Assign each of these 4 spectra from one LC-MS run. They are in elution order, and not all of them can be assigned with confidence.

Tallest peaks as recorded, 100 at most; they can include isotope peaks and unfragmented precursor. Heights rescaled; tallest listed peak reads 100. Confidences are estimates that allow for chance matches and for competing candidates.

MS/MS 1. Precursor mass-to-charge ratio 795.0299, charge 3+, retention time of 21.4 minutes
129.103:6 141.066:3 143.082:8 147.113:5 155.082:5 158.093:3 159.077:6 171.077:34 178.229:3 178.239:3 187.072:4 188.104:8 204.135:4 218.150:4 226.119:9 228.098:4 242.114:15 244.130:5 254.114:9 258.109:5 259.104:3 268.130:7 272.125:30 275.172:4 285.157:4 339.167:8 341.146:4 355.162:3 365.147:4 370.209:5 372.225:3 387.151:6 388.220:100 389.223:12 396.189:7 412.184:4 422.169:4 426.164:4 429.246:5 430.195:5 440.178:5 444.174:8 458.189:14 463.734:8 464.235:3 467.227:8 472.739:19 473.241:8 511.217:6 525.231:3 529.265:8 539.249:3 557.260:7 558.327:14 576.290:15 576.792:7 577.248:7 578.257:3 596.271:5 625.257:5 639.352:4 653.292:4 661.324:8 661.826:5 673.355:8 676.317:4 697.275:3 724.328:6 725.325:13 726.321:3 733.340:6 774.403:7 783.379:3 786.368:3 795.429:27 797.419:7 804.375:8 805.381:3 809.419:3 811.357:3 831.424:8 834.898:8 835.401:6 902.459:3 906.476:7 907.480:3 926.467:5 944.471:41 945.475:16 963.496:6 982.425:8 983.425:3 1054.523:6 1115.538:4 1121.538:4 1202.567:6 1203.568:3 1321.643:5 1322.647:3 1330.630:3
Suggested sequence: GEP(+15.99)GTP(+15.99)GSP(+15.99)GPAGASGNP(+15.99)GTDGIP(+15.99)GAK
Confidence: toss-up
Could also be: GEP(+15.99)GTP(+15.99)GSPGP(+15.99)AGASGNP(+15.99)GTDGIP(+15.99)GAK (long shot)
Localization is not certain.
Assigned peaks (first sequence): 129.103 y1-H2O; 143.082 internal-P(+15.99)G-CO; 147.113 y1; 155.082 internal-GP; 159.077 a2; 171.077 internal-P(+15.99)G; 187.072 b2; 218.150 y2; 226.119 internal-GPA; 228.098 internal-NP(+15.99); 242.114 internal-P(+15.99)GA; 258.109 internal-P(+15.99)GS; 259.104 internal-SGN; 268.130 internal-P(+15.99)GP; 272.125 a3; 275.172 y3; 339.167 internal-P(+15.99)GPA; 355.162 internal-SP(+15.99)GP; 370.209 y4-H2O; 387.151 internal-P(+15.99)GTD; 388.220 y4; 389.223 y4 isotope; 396.189 internal-P(+15.99)GPAG; 430.195 a5; 440.178 b5-H2O; 444.174 internal-P(+15.99)GTDG; 458.189 b5; 463.734 y10-H2O 2+; 464.235 y10-H2O 2+ isotope; 467.227 internal-P(+15.99)GPAGA; 472.739 y10 2+; 473.241 y10 2+ isotope; 525.231 internal-P(+15.99)GSP(+15.99)GP; 557.260 internal-P(+15.99)GTDGI; 558.327 y6; 673.355 y7; 697.275 b8-H2O; 774.403 y8; 831.424 y9; 834.898 y19 2+; 835.401 y19 2+ isotope; 926.467 y10-H2O; 944.471 y10; 945.475 y10 isotope; 1115.538 y12; 1202.567 y13; 1203.568 y13 isotope; 1330.630 y15

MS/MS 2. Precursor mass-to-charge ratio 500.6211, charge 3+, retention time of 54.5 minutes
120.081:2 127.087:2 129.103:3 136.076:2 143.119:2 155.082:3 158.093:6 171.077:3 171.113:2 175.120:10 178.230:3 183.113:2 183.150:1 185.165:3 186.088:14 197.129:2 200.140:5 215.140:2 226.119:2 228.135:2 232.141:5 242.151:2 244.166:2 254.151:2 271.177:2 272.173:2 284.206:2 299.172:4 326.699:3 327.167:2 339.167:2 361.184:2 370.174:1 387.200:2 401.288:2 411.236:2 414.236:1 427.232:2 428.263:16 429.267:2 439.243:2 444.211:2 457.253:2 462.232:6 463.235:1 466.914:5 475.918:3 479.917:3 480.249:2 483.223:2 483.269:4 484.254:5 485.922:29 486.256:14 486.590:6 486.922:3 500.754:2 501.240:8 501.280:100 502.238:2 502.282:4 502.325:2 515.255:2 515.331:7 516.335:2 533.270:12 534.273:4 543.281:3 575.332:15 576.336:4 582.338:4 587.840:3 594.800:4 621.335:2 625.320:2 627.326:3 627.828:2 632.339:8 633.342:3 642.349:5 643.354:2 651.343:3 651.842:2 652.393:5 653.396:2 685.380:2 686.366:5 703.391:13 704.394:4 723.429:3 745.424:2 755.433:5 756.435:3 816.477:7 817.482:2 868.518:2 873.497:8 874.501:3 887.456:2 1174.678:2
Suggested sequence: (+57.02)-EKEVVLLVATEGR
Confidence: likely
Assigned peaks: 158.093 y1-NH3; 175.120 y1; 232.141 y2; 361.184 y3; 444.211 b3; 462.232 y4; 463.235 y4 isotope; 515.255 y5-H2O; 533.270 y5; 534.273 y5 isotope; 543.281 b4; 625.320 b5-NH3; 632.339 y6; 633.342 y6 isotope; 642.349 b5; 643.354 b5 isotope; 745.424 y7; 755.433 b6; 756.435 b6 isotope; 868.518 b7

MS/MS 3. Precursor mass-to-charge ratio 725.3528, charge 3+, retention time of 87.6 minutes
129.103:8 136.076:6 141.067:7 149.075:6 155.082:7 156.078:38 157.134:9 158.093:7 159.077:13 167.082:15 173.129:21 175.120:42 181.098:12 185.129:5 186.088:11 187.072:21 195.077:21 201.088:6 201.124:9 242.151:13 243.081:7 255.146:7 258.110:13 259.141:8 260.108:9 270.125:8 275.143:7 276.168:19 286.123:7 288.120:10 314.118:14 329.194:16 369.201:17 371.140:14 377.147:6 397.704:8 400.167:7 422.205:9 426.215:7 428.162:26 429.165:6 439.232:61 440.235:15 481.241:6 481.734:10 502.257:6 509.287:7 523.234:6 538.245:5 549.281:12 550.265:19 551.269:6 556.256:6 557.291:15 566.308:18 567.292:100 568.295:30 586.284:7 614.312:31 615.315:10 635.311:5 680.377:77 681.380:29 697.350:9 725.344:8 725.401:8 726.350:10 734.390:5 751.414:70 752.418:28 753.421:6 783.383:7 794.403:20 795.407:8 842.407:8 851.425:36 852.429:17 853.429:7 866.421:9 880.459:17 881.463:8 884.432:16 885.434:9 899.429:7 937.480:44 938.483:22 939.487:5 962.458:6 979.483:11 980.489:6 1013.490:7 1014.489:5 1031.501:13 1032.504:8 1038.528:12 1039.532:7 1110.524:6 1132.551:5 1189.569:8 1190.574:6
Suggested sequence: SLQWM(+57.02)AGGTFTGEALQYTR
Confidence: long shot
Could also be: (+57.02)-SLQWMAGGTFTGEALQYTR (long shot)
Localization is not certain.
Assigned peaks (first sequence): 136.076 imm(Y); 141.067 internal-GT-H2O; 157.134 internal-AL-CO; 158.093 y1-NH3; 159.077 internal-GT; 173.129 a2; 175.120 y1; 185.129 internal-AL; 186.088 internal-AGG; 187.072 internal-GE; 201.088 internal-EA; 201.124 b2; 242.151 internal-LQ; 258.110 internal-GEA; 259.141 y2-NH3; 260.108 internal-M(+57.02)A; 275.143 y4-H2O 2+; 276.168 y2; 288.120 internal-TGE; 422.205 y3-NH3; 439.232 y3; 440.235 y3 isotope; 549.281 y4-H2O; 550.265 y4-NH3; 551.269 y4-NH3 isotope; 567.292 y4; 568.295 y4 isotope; 635.311 y11-NH3 2+; 680.377 y5; 681.380 y5 isotope; 734.390 y6-NH3; 751.414 y6; 752.418 y6 isotope; 753.421 y6 2nd isotope; 880.459 y7; 881.463 y7 isotope; 937.480 y8; 938.483 y8 isotope; 939.487 y8 2nd isotope; 1038.528 y9; 1039.532 y9 isotope

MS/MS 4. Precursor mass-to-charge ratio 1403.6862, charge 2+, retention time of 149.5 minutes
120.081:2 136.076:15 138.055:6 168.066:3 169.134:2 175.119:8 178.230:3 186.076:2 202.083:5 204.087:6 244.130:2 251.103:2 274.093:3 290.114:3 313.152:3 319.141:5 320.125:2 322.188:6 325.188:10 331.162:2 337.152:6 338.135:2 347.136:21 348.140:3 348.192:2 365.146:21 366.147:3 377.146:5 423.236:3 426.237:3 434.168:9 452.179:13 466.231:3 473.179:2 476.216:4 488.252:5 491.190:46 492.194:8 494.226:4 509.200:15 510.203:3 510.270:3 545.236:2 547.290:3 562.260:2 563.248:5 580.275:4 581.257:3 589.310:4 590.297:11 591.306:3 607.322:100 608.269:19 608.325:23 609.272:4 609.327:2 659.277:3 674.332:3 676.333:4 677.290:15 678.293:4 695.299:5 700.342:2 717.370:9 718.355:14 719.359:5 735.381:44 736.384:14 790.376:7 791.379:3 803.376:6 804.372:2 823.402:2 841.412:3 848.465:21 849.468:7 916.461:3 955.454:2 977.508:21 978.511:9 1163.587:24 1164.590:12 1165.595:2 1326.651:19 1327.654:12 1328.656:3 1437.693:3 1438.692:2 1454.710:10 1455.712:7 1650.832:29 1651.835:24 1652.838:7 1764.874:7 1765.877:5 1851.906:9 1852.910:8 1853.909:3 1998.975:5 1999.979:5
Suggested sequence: (+43.01)-ASYSGVSLFSNPVQYWEIQPSTFR
Confidence: very likely
Assigned peaks: 120.081 imm(F); 136.076 imm(Y); 175.119 y1; 202.083 b2; 244.130 internal-SGV; 251.103 internal-SY; 313.152 internal-QPS; 320.125 internal-SYS-H2O; 322.188 y2; 325.188 internal-PVQ; 331.162 internal-SGVS; 337.152 a3; 338.135 internal-SYS; 347.136 b3-H2O; 348.140 b3-H2O isotope; 348.192 internal-SLF; 365.146 b3; 366.147 b3 isotope; 423.236 y3; 426.237 internal-IQPS; 434.168 b4-H2O; 452.179 b4; 488.252 internal-PVQY; 491.190 b5-H2O; 492.194 b5-H2O isotope; 509.200 b5; 510.203 b5 isotope; 510.270 y4; 580.275 a6; 589.310 y5-H2O; 590.297 y5-NH3; 607.322 y5; 608.269 b6; 608.325 y5 isotope; 609.272 b6 isotope; 609.327 y5 2nd isotope; 674.332 internal-PVQYW; 677.290 b7-H2O; 678.293 b7-H2O isotope; 695.299 b7; 717.370 y6-H2O; 718.355 y6-NH3; 719.359 y6-NH3 isotope; 735.381 y6; 736.384 y6 isotope; 790.376 b8-H2O; 791.379 b8-H2O isotope; 803.376 internal-PVQYWE; 804.372 internal-PVQYWE isotope; 848.465 y7; 849.468 y7 isotope; 955.454 b9; 977.508 y8; 978.511 y8 isotope; 1163.587 y9; 1164.590 y9 isotope; 1165.595 y9 2nd isotope; 1326.651 y10; 1327.654 y10 isotope; 1328.656 y10 2nd isotope; 1437.693 y11-NH3; 1438.692 y11-NH3 isotope; 1454.710 y11; 1455.712 y11 isotope; 1650.832 y13; 1651.835 y13 isotope; 1652.838 y13 2nd isotope; 1764.874 y14; 1765.877 y14 isotope; 1851.906 y15; 1852.910 y15 isotope; 1853.909 y15 2nd isotope; 1998.975 y16; 1999.979 y16 isotope

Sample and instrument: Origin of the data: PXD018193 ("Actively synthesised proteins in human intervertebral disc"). Species of origin: Homo sapiens. The study examines newly synthesised proteins in human intervertebral disc tissue to compare young (scoliosis surgery) and aged degenerated discs. Nucleus pulposus and annulus fibrosus explants were cultured ex vivo with heavy arginine and lysine so that only newly made proteins carry the label. The proteins had been digested by trypsin. Instrument: Orbitrap Fusion Lumos (fragmentation by HCD).